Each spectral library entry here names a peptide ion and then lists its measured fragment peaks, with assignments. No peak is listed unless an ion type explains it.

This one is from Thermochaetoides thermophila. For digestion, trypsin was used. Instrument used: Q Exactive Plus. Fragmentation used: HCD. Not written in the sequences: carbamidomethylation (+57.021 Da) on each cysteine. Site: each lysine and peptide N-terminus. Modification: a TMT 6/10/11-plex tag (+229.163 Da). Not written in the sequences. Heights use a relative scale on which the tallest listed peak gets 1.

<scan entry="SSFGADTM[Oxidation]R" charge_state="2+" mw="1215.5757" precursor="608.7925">
<productMz>158.092 175.118 230.169 317.202 359.203 404.234 423.201 523.306 551.299 576.795 599.790 679.359 749.356 794.387 836.391 867.439 895.433</productMz>
<intensity>0.02 0.08 0.10 0.02 0.10 0.01 0.04 0.02 0.02 1.00 0.02 0.03 0.01 0.18 0.02 0.01 0.02</intensity>
<assignment>"y1-NH3" "y1" "cleaved tag" "b1" "y3-CH4SO" "b2" "y3" "a3" "b3" "prec-CH4SO++" "prec-H2O++" "b5" "y7-CH4SO" "b6" "y8-CH4SO" "a7" "b7"</assignment>
</scan>
Estimated confidence: 0.99

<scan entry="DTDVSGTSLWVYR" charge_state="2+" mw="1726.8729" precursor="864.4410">
<productMz>136.075 158.092 159.091 175.119 230.170 321.155 338.181 345.196 418.249 420.223 437.248 446.244 561.271 623.327 660.339 747.372 804.392 823.446 855.438 905.442 974.463 992.472 1068.541 1077.565 1087.544 1105.555 1167.613 1263.645 1282.640 1291.631 1383.687 1390.703</productMz>
<intensity>0.08 0.06 0.37 0.62 0.39 0.18 0.14 0.39 0.07 0.06 0.07 0.09 1.00 0.07 0.22 0.16 0.10 0.08 0.43 0.12 0.20 0.27 0.37 0.07 0.17 0.47 0.80 0.06 0.20 0.19 0.34 0.11</intensity>
<assignment>"Y immonium" "y1-NH3" "W immonium" "y1" "cleaved tag" "y2-NH3" "y2" "b1" "a2" "y3-NH3" "y3" "b2" "b3" "y4" "b4" "b5" "b6" "y6" "prec-H2O++" "b7" "b8-H2O" "b8" "y9" "a9" "b9-H2O" "b9" "y10" "a10" "y11" "b10" "y12" "b11"</assignment>
</scan>
Estimated confidence: 0.99

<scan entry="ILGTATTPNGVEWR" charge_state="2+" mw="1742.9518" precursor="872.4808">
<productMz>158.092 159.091 175.119 212.103 230.170 269.124 315.258 343.253 344.171 361.197 368.191 428.343 456.337 497.235 513.360 586.411 614.407 646.329 685.446 768.479 786.492 840.398 857.426 859.541 863.480 863.977 869.528 887.538 958.471 1059.523 1098.629 1130.554 1231.606 1254.717 1288.626 1383.766 1401.708</productMz>
<intensity>0.08 0.13 0.27 0.05 1.00 0.09 0.51 0.84 0.08 0.51 0.05 0.08 0.39 0.06 0.18 0.06 0.20 0.07 0.18 0.05 0.23 0.11 0.32 0.05 0.16 0.27 0.15 0.35 0.10 0.18 0.07 0.24 0.13 0.07 0.53 0.11 0.68</intensity>
<assignment>"y1-NH3" "W immonium" "y1" "PN internal" "cleaved tag" "PNG internal" "a1" "b1" "y2-NH3" "y2" "PNGV internal" "a2" "b2" "PNGVE internal" "b3" "a4" "b4" "y5" "b5" "b6-H2O" "b6" "y7-NH3" "y7" "a7" "prec-H2O++" "prec-H2O++ isotope" "b7-H2O" "b7" "y8" "y9" "b9" "y10" "y11" "b11" "y12" "b12" "y13"</assignment>
</scan>
Estimated confidence: 0.99

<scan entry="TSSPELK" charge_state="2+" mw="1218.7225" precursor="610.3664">
<productMz>230.170 303.222 331.217 376.275 390.254 418.249 477.286 487.270 489.359 505.281 601.363 703.385 715.455 731.376 802.487 816.467 844.461 889.519</productMz>
<intensity>1.00 0.14 0.35 0.51 0.05 0.27 0.18 0.08 0.35 0.52 0.61 0.08 0.87 0.43 0.30 0.05 0.26 0.47</intensity>
<assignment>"cleaved tag" "a1" "b1" "y1" "a2" "b2" "a3" "b3-H2O" "y2" "b3" "prec-H2O++" "a5" "y4" "b5" "y5" "a6" "b6" "y6"</assignment>
</scan>
Estimated confidence: 0.95

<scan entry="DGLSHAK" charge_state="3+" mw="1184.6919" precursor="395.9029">
<productMz>110.071 230.169 292.689 345.195 376.275 402.217 447.311 487.306 515.306 574.339 584.322 584.370 602.333</productMz>
<intensity>0.94 0.56 0.15 0.08 0.53 0.29 1.00 0.26 0.31 0.17 0.23 0.08 0.58</intensity>
<assignment>"H immonium" "cleaved tag" "y3++" "b1" "y1" "b2" "y2" "a3" "b3" "a4" "b4-H2O" "y3" "b4"</assignment>
</scan>
Estimated confidence: 0.99

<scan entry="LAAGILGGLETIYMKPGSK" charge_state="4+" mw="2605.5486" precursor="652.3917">
<productMz>136.075 143.118 171.113 187.144 215.139 228.134 230.170 243.133 309.194 343.253 357.176 376.275 414.293 463.307 485.328 487.823 489.304 520.328 542.349 553.342 617.381 627.439 634.875 655.433 691.417 741.941 765.453 768.517 797.457 806.462 825.539 863.005 882.561 891.515 911.020 920.026 995.644 1124.686 1207.724 1225.734</productMz>
<intensity>0.05 0.04 0.04 0.04 0.03 0.08 0.29 0.04 0.06 0.03 0.03 0.06 0.05 0.03 0.06 0.19 0.07 0.07 0.39 0.27 1.00 0.11 0.78 0.84 0.29 0.42 0.06 0.31 0.08 0.34 0.16 0.03 0.65 0.06 0.06 0.17 0.09 0.04 0.08 0.03</intensity>
<assignment>"Y immonium" "GI-CO internal" "GI internal" "TI-CO internal" "TI internal" "LGG internal" "cleaved tag" "LE internal" "y4++" "b1" "GGLE internal" "y1" "b2" "y2" "b3" "y5++" "MK internal" "y3" "b4" "y6++" "y4" "a5" "y7++" "b5" "y8++" "y9++" "IYMK internal" "b6" "y10-H2O++" "y10++" "b7" "y11++" "b8" "y12++" "y13-H2O++" "y13++" "b9" "b10" "b11-H2O" "b11"</assignment>
</scan>
Estimated confidence: 0.99